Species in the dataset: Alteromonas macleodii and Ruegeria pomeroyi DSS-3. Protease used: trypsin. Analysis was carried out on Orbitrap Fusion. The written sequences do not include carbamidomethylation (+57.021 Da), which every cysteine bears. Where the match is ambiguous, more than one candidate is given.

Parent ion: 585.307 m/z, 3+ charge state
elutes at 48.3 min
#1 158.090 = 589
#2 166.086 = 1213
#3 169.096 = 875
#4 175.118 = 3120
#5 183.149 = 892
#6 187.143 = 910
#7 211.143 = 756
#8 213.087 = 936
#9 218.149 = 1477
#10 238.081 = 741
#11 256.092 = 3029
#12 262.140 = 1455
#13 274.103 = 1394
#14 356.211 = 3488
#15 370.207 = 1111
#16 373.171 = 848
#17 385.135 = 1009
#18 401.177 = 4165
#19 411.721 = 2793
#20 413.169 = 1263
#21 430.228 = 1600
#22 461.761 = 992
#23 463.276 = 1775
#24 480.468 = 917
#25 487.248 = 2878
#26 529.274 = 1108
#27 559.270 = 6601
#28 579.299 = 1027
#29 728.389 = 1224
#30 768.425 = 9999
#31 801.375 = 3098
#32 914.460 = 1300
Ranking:
- REDKPLTLGGQPAEDK | 90%
Chemical formula: C74H124N22O27
Theoretical neutral mass: 1752.9006 Da
Explained intensity: 38%
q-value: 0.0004
Protein: Octanoyltransferase (lipB, Q5LTM4)
Taxon: Ruegeria pomeroyi
Peak annotations:
559.270 y5
401.177 b3
801.375 y8
411.721 b7-H2O++
262.140 y2
914.460 y9
413.169 int(PAED)
370.207 b6++
529.274 b4
579.299 precursor-H2O+++
373.171 y3-H2O